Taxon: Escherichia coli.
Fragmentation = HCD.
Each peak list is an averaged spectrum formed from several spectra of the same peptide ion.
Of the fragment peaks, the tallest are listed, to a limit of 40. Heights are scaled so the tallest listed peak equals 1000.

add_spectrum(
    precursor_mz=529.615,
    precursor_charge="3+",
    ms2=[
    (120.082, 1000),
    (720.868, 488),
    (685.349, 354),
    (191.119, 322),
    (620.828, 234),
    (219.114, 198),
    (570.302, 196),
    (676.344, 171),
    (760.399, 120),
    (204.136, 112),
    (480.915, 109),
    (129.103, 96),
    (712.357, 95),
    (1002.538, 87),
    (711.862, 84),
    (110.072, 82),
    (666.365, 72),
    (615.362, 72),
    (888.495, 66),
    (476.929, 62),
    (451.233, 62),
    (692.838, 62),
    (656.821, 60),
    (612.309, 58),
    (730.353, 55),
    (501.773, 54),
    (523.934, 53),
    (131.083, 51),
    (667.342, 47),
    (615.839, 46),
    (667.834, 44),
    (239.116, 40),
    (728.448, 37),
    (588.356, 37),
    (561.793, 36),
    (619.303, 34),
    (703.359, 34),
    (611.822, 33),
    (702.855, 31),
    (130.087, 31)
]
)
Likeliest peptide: SAPTGSINMISKQPR
Est. probability: 0.90
Mods: none
Formula: C66H115N21O22S
Protein: Catecholate siderophore receptor Fiu (fiu, P75780)
Residues: 164-178
Order taken from the database: S1-A2, G5-M9, S11-R15
Peak identities:
| m/z | ion |
|---|---|
| 131.083 | a2 |
| 476.929 | y13+++ |
| 523.934 | precursor-NH3+++ |
| 615.362 | y5 |
| 615.839 | y11++ |
| 666.365 | y12++ |
| 728.448 | y6 |